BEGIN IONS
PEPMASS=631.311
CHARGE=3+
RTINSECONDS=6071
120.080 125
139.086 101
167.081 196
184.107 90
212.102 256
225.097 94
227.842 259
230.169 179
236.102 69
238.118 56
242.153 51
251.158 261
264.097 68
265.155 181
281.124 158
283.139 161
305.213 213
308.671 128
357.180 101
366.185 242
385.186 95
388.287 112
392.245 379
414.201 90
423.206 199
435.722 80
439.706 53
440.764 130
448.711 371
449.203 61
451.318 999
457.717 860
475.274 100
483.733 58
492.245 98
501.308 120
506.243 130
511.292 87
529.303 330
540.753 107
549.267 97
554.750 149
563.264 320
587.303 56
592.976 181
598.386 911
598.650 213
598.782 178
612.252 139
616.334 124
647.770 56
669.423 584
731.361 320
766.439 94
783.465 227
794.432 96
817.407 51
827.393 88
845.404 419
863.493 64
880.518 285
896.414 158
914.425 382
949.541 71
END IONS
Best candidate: (+304.21)-SHSDNS(+79.97)PNAFK(+304.21)
P(correct): 99%
Alternative assignments: none close
Modifications: a TMTpro tag on the N-terminus, phosphorylation on S6 and a TMTpro tag on K11 | Formula: C66[13C]14H125N18[15N]4O28P | Theoretical neutral mass: 1890.9122 Da | Matched intensity: 75% | Cleavages seen: 10 of 10 | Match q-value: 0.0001 | From protein: Sorbin and SH3 domain-containing protein 2 (SORBS2, O94875) | Position in protein: 152-162 | Species: Homo sapiens | Measured neutral mass: 1890.911 Da
Annotated peaks: 120.080 F immonium | 184.107 int PN-CO | 212.102 int PN | 225.097 int HS | 265.155 b2^2 | 283.139 int PNA | 305.213 cleaved tag | 308.671 b3^2 | 357.180 b4-H2O^2 | 366.185 b4^2 | 392.245 b1 | 414.201 b5-H2O^2 | 423.206 b5^2 | 440.764 y5^2 | 451.318 y1 | 457.717 b6-H3PO4^2 | 475.274 y6-H3PO4^2 | 501.308 a2 | 506.243 b7-H3PO4^2 | 511.292 b2-H2O | 529.303 b2 | 563.264 b8-H3PO4^2 | 598.386 y2 | 598.650 precursor-H3PO4^3 | 598.782 b9-H3PO4^2 | 612.252 b8^2 | 616.334 b3 | 647.770 b9^2 | 669.423 y3 | 731.361 b4 | 766.439 y4-NH3 | 783.465 y4 | 817.407 a5 | 827.393 b5-H2O | 845.404 b5 | 863.493 y5-NH3 | 880.518 y5 | 914.425 b6-H3PO4 | 949.541 y6-H3PO4

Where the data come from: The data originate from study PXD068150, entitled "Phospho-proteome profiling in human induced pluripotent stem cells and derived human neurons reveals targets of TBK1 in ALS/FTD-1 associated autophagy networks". Sample origin: Homo sapiens. Recorded for this sample: method: TMTpro 18-plex, Orbitrap HCD MS2. Cleaved with trypsin. Which fragmentation method? HCD.